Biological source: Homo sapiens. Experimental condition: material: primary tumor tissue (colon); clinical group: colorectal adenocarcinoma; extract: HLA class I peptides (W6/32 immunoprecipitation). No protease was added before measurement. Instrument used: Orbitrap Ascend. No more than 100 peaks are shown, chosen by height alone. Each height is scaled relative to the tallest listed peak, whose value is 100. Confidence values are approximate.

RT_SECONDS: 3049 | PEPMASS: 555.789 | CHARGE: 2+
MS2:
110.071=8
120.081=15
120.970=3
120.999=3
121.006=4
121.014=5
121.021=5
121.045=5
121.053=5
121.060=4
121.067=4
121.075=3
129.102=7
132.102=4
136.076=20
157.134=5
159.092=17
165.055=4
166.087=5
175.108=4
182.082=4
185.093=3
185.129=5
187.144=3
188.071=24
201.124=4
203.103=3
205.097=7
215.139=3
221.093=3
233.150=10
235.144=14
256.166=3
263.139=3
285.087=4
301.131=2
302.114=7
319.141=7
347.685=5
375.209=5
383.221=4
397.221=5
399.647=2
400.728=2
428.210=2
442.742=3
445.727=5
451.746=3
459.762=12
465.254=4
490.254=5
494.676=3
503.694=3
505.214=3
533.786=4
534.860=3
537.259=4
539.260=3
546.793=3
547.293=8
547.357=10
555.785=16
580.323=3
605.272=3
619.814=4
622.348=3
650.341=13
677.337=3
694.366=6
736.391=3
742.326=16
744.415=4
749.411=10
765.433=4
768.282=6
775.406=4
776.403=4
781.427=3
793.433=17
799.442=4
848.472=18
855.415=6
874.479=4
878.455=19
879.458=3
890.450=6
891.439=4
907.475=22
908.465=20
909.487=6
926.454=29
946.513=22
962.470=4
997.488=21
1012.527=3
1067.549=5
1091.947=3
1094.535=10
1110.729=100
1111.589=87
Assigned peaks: imm. H (110.071); a_2+ (157.134); imm. W (159.092); b_2+ (185.129); y_1+ (205.097); b_3+ (256.166); y_6++ (428.210); y_4+ (605.272); y_5+ (742.326); y_6+ (855.415); y_7+ (926.454); y_8+ (997.488)
Suggested sequence: IAALHRDEW (90%)
PTMs: none; Monoisotopic mass: 1109.5618 Da; From protein: Serine--tRNA ligase, cytoplasmic (SARS1, P49591); Residues: 276-284; Protein's organism: Homo sapiens; Precursor neutral mass: 1109.563 Da
Looks chimeric with: VYHHLVETL, 2+, precursor 555.80. Ions: y_1+ (132.102); y_2+ (233.150); b_2+ (263.139); b_4+ (537.259); b_5+ (650.341); b_6+ (749.411); b_7+ (878.455)